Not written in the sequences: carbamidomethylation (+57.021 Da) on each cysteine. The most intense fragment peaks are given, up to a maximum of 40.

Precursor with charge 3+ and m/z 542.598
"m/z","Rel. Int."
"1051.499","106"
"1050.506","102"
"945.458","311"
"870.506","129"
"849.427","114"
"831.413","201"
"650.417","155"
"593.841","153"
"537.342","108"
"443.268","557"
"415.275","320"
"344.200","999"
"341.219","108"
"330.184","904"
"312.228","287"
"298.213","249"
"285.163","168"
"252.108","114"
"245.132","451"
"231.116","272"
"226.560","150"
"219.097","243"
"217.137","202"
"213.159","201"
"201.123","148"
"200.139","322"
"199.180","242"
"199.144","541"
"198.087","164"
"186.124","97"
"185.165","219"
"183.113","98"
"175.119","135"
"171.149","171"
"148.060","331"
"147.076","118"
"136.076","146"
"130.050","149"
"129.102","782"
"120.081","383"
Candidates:
1) NIFEAAMDLGCTKR - 0.60
Peaks accounted for:
imm(F): 120.081
a2: 200.139
y7-H2O: 831.413
y1: 175.119
y7: 849.427
y9: 1051.499

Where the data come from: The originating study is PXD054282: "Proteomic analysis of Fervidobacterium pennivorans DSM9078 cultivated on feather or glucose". The sample under study is from Fervidobacterium pennivorans DSM 9078. Recorded for this sample: strain: DSM 9078; genome: CP003260. Protease: trypsin. The data come from Orbitrap Exploris 480.